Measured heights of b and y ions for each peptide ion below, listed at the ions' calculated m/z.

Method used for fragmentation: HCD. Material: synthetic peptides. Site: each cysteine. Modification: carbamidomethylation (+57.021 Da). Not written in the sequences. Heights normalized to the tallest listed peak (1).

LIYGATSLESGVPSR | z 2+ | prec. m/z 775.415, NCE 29
175.119 | 0.03 [y1]
227.175 | 0.41 [b2]
262.151 | 0.02 [y2]
359.204 | 0.81 [y3]
390.239 | 0.03 [b3]
447.260 | 0.03 [b4]
458.272 | 0.03 [y4]
515.294 | 0.18 [y5]
518.297 | 0.07 [b5]
602.326 | 0.33 [y6]
619.345 | 0.03 [b6]
662.331 | 0.21 [y13^2]
706.377 | 0.02 [b7]
731.368 | 0.46 [y7]
844.452 | 0.29 [y8]
931.484 | 0.62 [y9]
1032.532 | 0.73 [y10]
1103.569 | 0.22 [y11]
1160.591 | 0.68 [y12]
1191.626 | 0.06 [b12]
1323.654 | 1.00 [y13]

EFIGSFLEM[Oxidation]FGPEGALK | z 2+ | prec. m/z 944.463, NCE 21
147.113 | 0.46 [y1]
260.197 | 0.42 [y2]
277.118 | 0.62 [b2]
331.234 | 0.12 [y3]
388.255 | 0.41 [y4]
390.202 | 0.32 [b3]
447.224 | 0.15 [b4]
534.256 | 0.24 [b5]
614.351 | 0.61 [y6]
671.372 | 1.00 [y7]
677.839 | 0.05 [y12^2]
681.324 | 0.31 [b6]
721.355 | 0.08 [y13^2]
749.866 | 0.48 [y14^2]
794.408 | 0.35 [b7]
806.408 | 0.95 [y15^2]
818.441 | 0.58 [y8]
879.942 | 0.04 [y16^2]
923.451 | 0.26 [b8]
965.476 | 0.53 [y9]
1070.486 | 0.17 [b9]
1094.519 | 0.73 [y10]
1207.603 | 0.52 [y11]
1217.555 | 0.22 [b10]
1274.576 | 0.16 [b11]
1354.671 | 0.27 [y12]
1441.703 | 0.13 [y13]
1498.725 | 0.32 [y14]
1500.672 | 0.13 [b13]
1557.693 | 0.01 [b14]
1611.809 | 0.06 [y15]
1628.730 | 0.07 [b15]
1741.814 | 0.07 [b16]

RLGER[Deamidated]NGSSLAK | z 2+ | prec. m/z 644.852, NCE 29
147.113 | 0.84 [y1]
218.150 | 0.90 [y2]
331.234 | 0.12 [y3]
392.707 | 0.08 [b7^2]
456.257 | 0.08 [b4]
613.342 | 0.09 [b5]
676.362 | 0.10 [y7]
727.385 | 0.09 [b6]
784.406 | 0.08 [b7]
871.438 | 0.12 [b8]
958.470 | 0.61 [b9]
1071.554 | 0.77 [b10]
1142.591 | 1.00 [b11]

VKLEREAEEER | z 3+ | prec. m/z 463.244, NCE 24
175.119 | 0.01 [y1]
228.171 | 0.05 [b2]
304.162 | 0.03 [y2]
459.717 | 0.02 [y7^2]
524.239 | 0.07 [y8^2]
542.785 | 0.02 [b9^2]
580.781 | 1.00 [y9^2]
644.828 | 0.22 [y10^2]

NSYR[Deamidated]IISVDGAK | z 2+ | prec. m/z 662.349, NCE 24
147.113 | 0.06 [y1]
202.082 | 0.23 [b2]
218.150 | 0.01 [y2]
275.171 | 0.07 [y3]
365.146 | 0.38 [b3]
390.198 | 0.38 [y4]
480.280 | 0.03 [y9^2]
489.267 | 0.17 [y5]
522.231 | 0.16 [b4]
561.811 | 0.39 [y10^2]
576.299 | 0.81 [y6]
635.315 | 0.21 [b5]
689.383 | 0.99 [y7]
748.399 | 0.09 [b6]
802.467 | 1.00 [y8]
959.552 | 0.30 [y9]
1122.615 | 0.14 [y10]

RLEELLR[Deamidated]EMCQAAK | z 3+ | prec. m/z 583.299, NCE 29
147.113 | 0.09 [y1]
218.150 | 0.07 [y2]
289.142 | 0.02 [y5^2]
289.187 | 0.08 [y3]
321.184 | 0.02 [b5^2]
354.662 | 0.09 [y6^2]
399.235 | 0.04 [b3]
417.246 | 0.05 [y4]
497.726 | 0.02 [y8^2]
520.790 | 0.02 [b8^2]
528.278 | 0.37 [b4]
577.276 | 0.29 [y5]
641.362 | 1.00 [b5]
708.317 | 0.41 [y6]
754.446 | 0.65 [b6]
837.359 | 0.68 [y7]
911.531 | 0.03 [b7]
994.444 | 0.06 [y8]
1040.573 | 0.05 [b8]

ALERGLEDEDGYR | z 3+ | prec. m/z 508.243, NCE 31
175.119 | 0.12 [y1]
185.128 | 0.16 [b2]
255.619 | 0.01 [y4^2]
338.182 | 0.05 [y2]
385.214 | 0.01 [b7^2]
395.204 | 0.60 [y3]
442.727 | 0.03 [b8^2]
470.272 | 0.04 [b4]
510.231 | 0.48 [y4]
527.294 | 0.08 [b5]
605.278 | 0.11 [y10^2]
639.273 | 0.24 [y5]
640.378 | 0.22 [b6]
669.800 | 1.00 [y11^2]
726.342 | 0.29 [y12^2]
754.300 | 0.31 [y6]
769.420 | 0.16 [b7]
883.343 | 0.08 [y7]
884.447 | 0.17 [b8]
1013.490 | 0.02 [b9]
1053.448 | 0.02 [y9]

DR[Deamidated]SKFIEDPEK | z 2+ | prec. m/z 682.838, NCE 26
147.113 | 0.10 [y1]
273.119 | 0.09 [b2]
276.155 | 0.03 [y2]
360.151 | 0.07 [b3]
373.208 | 1.00 [y3]
488.235 | 0.20 [y4]
503.266 | 0.01 [y8^2]
546.782 | 0.13 [y9^2]
617.278 | 0.09 [y5]
625.325 | 0.15 [y10^2]
635.315 | 0.05 [b5]
730.362 | 0.09 [y6]
748.399 | 0.06 [b6]
877.441 | 0.31 [b7]
992.468 | 0.45 [b8]
1005.525 | 0.07 [y8]
1092.557 | 0.34 [y9]
1218.564 | 0.05 [b10]